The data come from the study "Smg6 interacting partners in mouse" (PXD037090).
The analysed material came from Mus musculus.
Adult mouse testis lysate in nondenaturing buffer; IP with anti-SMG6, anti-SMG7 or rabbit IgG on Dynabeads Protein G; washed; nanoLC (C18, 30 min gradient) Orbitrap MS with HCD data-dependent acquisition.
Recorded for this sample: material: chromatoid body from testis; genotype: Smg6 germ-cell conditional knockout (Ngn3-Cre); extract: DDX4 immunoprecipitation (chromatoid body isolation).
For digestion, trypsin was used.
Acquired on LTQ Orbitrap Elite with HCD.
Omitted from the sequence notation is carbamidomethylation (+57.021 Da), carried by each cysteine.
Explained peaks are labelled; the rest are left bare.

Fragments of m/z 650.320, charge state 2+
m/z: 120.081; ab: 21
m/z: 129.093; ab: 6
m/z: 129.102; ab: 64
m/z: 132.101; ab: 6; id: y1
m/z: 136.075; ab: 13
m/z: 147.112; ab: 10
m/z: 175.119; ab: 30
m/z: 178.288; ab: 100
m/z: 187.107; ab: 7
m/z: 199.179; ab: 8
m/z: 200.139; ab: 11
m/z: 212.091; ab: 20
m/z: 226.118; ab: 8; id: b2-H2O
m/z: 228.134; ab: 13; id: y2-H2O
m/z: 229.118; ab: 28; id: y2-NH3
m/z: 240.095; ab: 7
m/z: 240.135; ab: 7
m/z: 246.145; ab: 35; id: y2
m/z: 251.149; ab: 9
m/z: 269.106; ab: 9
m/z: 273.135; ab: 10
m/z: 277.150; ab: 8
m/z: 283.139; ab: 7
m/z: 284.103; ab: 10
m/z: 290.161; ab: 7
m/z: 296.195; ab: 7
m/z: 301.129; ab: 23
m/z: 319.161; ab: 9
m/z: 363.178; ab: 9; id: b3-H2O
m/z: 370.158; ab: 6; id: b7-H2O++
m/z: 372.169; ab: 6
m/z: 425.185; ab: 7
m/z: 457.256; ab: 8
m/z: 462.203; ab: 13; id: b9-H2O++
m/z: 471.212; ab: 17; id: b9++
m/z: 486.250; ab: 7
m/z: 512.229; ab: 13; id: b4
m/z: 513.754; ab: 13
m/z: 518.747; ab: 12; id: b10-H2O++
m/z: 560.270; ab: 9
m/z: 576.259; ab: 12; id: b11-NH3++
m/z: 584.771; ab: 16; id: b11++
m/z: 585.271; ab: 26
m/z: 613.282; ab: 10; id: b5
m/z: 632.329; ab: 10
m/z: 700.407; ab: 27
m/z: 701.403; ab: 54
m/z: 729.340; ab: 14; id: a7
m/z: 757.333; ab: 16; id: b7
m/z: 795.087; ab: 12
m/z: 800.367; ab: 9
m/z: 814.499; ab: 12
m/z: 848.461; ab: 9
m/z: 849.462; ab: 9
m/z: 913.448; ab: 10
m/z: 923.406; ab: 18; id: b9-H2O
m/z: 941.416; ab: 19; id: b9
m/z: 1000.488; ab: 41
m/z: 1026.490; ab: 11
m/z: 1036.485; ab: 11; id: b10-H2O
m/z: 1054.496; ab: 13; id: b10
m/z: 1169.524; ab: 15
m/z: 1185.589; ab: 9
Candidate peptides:
- DKHMTSGPSINI [very high]
Formula: C54H90N16O19S; Backbone bonds with an ion: 6 of 11; Organism: Mus musculus; Observed mass: 1298.625 Da; Residues the ladder does not order: D1-M4, S6-G7, P8-S9